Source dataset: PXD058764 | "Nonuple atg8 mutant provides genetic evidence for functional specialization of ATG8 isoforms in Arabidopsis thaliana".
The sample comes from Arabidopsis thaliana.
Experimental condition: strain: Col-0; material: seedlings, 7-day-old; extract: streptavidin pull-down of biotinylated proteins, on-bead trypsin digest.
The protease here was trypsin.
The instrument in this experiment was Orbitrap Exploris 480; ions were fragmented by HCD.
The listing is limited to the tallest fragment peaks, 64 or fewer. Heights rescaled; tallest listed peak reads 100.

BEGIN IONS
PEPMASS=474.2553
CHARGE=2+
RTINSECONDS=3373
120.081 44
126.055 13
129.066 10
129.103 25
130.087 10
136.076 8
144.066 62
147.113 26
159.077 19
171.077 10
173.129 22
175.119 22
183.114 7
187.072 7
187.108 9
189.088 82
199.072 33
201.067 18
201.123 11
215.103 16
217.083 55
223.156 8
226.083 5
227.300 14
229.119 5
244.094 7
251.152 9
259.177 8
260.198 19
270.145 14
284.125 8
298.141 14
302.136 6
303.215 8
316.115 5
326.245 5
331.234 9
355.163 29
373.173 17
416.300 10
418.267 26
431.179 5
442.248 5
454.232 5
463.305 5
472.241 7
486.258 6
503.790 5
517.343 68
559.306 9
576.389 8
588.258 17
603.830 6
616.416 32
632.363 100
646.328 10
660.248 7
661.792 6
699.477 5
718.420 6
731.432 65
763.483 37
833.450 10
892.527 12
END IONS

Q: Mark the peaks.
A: 129.103 (y1-H2O) | 130.087 (y1-NH3) | 147.113 (y1) | 159.077 (internal SA) | 187.108 (internal VS) | 189.088 (a2) | 199.072 (b2-H2O) | 201.123 (y4-NH3++) | 215.103 (internal VD) | 217.083 (b2) | 260.198 (y2) | 284.125 (internal DVS-H2O) | 298.141 (b3-H2O) | 302.136 (internal DVS) | 331.234 (y3) | 373.173 (internal DVSA) | 418.267 (y4) | 431.179 (b4) | 632.363 (y6) | 731.432 (y7)

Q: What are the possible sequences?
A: DTVDVSALK
Match probability: 0.99

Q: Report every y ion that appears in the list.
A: y1, y2, y3, y4, y6 and y7.

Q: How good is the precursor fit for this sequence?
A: Calc. m/z 474.2558, error -1.1 ppm.